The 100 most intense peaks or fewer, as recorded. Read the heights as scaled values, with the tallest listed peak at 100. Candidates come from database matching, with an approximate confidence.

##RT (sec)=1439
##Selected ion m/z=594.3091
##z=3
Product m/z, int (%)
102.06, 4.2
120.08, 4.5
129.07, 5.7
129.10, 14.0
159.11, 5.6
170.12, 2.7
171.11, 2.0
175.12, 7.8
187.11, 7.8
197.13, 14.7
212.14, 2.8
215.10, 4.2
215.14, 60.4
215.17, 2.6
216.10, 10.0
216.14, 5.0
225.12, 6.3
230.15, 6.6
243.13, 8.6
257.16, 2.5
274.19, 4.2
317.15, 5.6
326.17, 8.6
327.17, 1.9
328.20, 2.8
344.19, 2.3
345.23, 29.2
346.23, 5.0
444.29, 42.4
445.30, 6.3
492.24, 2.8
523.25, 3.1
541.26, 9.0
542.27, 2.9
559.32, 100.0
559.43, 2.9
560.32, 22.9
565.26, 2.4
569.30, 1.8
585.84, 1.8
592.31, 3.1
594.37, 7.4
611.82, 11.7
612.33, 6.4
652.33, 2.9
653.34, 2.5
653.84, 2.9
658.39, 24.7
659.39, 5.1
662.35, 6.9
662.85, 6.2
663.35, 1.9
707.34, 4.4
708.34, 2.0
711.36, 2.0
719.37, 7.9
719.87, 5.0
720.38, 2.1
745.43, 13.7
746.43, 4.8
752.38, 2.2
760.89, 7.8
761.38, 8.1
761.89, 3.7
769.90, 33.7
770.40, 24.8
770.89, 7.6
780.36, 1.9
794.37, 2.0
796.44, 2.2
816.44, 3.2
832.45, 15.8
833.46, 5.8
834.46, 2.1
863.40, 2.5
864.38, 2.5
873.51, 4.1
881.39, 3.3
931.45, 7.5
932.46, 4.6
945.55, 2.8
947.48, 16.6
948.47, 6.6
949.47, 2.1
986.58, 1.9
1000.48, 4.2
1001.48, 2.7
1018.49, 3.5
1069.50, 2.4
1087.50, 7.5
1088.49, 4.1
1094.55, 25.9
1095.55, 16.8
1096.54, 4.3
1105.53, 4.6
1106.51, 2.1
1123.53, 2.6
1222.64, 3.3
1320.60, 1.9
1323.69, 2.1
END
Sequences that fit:
1. EITNTKFDSSVDVAVR, confident
Precursor error: +2.9 ppm; Matched intensity: 82%; Backbone bonds with an ion: 14 of 15; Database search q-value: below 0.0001; Stretches of unproven order: E1-I2
Peak annotations:
m/z 102.06: a1
m/z 120.08: F immonium
m/z 159.11: int(SV-CO)
m/z 171.11: int(VA)
m/z 175.12: y1
m/z 187.11: int(SV)
m/z 212.14: int(TK-H2O)
m/z 215.10: int(VD)
m/z 215.14: a2
m/z 216.10: int(TN)
m/z 216.14: a2+i
m/z 225.12: b2-H2O
m/z 230.15: int(TK)
m/z 243.13: b2
m/z 257.16: y2-NH3
m/z 274.19: y2
m/z 317.15: int(TNT)
m/z 326.17: b3-H2O
m/z 328.20: y3-NH3
m/z 344.19: b6²⁺
m/z 345.23: y3
m/z 346.23: y3+i
m/z 444.29: y4
m/z 541.26: b5-H2O
m/z 559.32: y5
m/z 560.32: y5+i
m/z 611.82: y11²⁺
m/z 612.33: y11²⁺+i
m/z 653.34: y12-H2O²⁺
m/z 653.84: y12-NH3²⁺
m/z 658.39: y6
m/z 659.39: y6+i
m/z 662.35: y12²⁺
m/z 662.85: y12²⁺+i
m/z 663.35: y12²⁺+2i
m/z 719.37: y13²⁺
m/z 719.87: y13²⁺+i
m/z 745.43: y7
m/z 746.43: y7+i
m/z 760.89: y14-H2O²⁺
m/z 761.38: y14-NH3²⁺
m/z 761.89: y14-NH3²⁺+i
m/z 769.90: y14²⁺
m/z 770.40: y14²⁺+i
m/z 770.89: y14²⁺+2i
m/z 816.44: b7-H2O
m/z 832.45: y8
m/z 833.46: y8+i
m/z 834.46: y8+2i
m/z 931.45: b8-H2O
m/z 932.46: b8-H2O+i
m/z 947.48: y9
m/z 1018.49: b9-H2O
m/z 1094.55: y10
m/z 1095.55: y10+i
m/z 1105.53: b10-H2O
m/z 1106.51: b10-NH3
m/z 1123.53: b10
m/z 1222.64: y11
m/z 1320.60: b12-NH3
m/z 1323.69: y12

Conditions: Species listed for the study: Cellulophaga lytica and Pseudosulfitobacter pseudonitzschiae. Recorded for this sample: material: cells from agar colonies; medium: RMAR agar (1.2% agar). Digest: trypsin. Precursors were fragmented using HCD; instrument: Orbitrap Exploris 480.